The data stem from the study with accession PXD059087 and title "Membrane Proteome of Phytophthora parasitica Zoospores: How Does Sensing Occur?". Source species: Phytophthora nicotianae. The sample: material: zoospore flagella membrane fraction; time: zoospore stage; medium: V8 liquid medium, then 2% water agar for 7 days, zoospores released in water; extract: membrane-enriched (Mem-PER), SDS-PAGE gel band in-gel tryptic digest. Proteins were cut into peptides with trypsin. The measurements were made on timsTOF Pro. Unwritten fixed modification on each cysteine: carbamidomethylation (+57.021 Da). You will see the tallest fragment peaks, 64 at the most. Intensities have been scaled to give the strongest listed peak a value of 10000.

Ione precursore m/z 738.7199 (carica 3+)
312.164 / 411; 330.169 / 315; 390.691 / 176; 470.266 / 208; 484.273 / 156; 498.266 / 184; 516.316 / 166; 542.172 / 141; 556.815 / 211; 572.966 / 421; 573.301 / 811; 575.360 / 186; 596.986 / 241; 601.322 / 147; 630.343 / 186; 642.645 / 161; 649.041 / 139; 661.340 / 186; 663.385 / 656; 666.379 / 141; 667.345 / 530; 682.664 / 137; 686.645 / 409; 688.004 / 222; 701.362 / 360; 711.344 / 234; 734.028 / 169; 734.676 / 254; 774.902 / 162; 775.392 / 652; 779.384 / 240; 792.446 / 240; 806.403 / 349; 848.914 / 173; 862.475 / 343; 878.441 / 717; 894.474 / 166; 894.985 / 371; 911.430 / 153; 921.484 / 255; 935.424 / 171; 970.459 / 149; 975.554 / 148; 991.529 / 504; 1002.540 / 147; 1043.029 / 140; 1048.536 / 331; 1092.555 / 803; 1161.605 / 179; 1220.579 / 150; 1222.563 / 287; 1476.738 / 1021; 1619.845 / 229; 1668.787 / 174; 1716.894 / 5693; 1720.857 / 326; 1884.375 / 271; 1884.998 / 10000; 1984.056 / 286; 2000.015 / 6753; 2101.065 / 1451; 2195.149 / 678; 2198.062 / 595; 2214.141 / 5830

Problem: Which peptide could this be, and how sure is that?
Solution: LTDPAPATTFSHLDATTVLSR (prob. 99%)

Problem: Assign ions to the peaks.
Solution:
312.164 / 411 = ?; 330.169 / 315 = b3; 390.691 / 176 = ?; 470.266 / 208 = a5; 484.273 / 156 = ?; 498.266 / 184 = b5; 516.316 / 166 = ?; 542.172 / 141 = ?; 556.815 / 211 = y10^2; 572.966 / 421 = ?; 573.301 / 811 = ?; 575.360 / 186 = y5; 596.986 / 241 = ?; 601.322 / 147 = ?; 630.343 / 186 = ?; 642.645 / 161 = ?; 649.041 / 139 = ?; 661.340 / 186 = ?; 663.385 / 656 = ?; 666.379 / 141 = ?; 667.345 / 530 = y19^3; 682.664 / 137 = ?; 686.645 / 409 = ?; 688.004 / 222 = ?; 701.362 / 360 = ?; 711.344 / 234 = ?; 734.028 / 169 = ?; 734.676 / 254 = ?; 774.902 / 162 = y14^2; 775.392 / 652 = ?; 779.384 / 240 = ?; 792.446 / 240 = ?; 806.403 / 349 = ?; 848.914 / 173 = ?; 862.475 / 343 = y8; 878.441 / 717 = ?; 894.474 / 166 = y17^2; 894.985 / 371 = ?; 911.430 / 153 = ?; 921.484 / 255 = ?; 935.424 / 171 = ?; 970.459 / 149 = ?; 975.554 / 148 = y9; 991.529 / 504 = y19-H2O^2; 1002.540 / 147 = ?; 1043.029 / 140 = ?; 1048.536 / 331 = ?; 1092.555 / 803 = ?; 1161.605 / 179 = ?; 1220.579 / 150 = ?; 1222.563 / 287 = ?; 1476.738 / 1021 = ?; 1619.845 / 229 = y15; 1668.787 / 174 = ?; 1716.894 / 5693 = y16; 1720.857 / 326 = ?; 1884.375 / 271 = ?; 1884.998 / 10000 = y18; 1984.056 / 286 = ?; 2000.015 / 6753 = y19; 2101.065 / 1451 = y20; 2195.149 / 678 = ?; 2198.062 / 595 = ?; 2214.141 / 5830 = ?